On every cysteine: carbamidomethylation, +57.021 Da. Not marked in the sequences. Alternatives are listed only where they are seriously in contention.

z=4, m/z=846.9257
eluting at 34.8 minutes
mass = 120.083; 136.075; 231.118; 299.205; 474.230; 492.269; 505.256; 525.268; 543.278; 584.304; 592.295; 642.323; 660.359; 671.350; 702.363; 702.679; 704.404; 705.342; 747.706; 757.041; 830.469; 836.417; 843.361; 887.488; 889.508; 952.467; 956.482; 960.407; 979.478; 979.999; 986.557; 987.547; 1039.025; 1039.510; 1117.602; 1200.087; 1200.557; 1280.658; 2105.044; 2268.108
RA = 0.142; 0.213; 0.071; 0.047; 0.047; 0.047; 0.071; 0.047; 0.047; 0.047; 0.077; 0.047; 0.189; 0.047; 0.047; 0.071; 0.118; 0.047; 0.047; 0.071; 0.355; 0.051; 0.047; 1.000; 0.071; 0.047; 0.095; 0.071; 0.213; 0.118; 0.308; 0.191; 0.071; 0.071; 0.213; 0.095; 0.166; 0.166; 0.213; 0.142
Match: SFKEVLEGKYDHLPENAFYMVGGIEDVVAK, probability 90%
Modifications: none
Elemental formula: C155H234N36O47S
Calculated mass: 3383.6748 Da
Precursor error: -0.3 ppm
Matched intensity: 67%
Cleavages seen: 8 of 29
Measured neutral mass: 3383.674 Da
Marked peaks: y9 887.488 | y8 830.469 | y10 986.557 | immonium Y 136.075 | b17^2+ 979.478 | y11 1117.602 | b18 2105.044 | y6 660.359 | y12 1280.658 | immonium F 120.083 | b19 2268.108 | b6 704.404 | b20^2+ 1200.087 | internal-MV 231.118 | b4-H2O 474.230 | b18^3+ 702.363

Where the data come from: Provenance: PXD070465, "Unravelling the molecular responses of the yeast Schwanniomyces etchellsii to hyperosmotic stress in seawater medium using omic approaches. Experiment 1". Conditions of this sample: organism: Schwanniomyces etchellsii; strain: CECT 11406; material: yeast cells. The proteins underwent trypsin digestion. Which instrument? TripleTOF 6600+.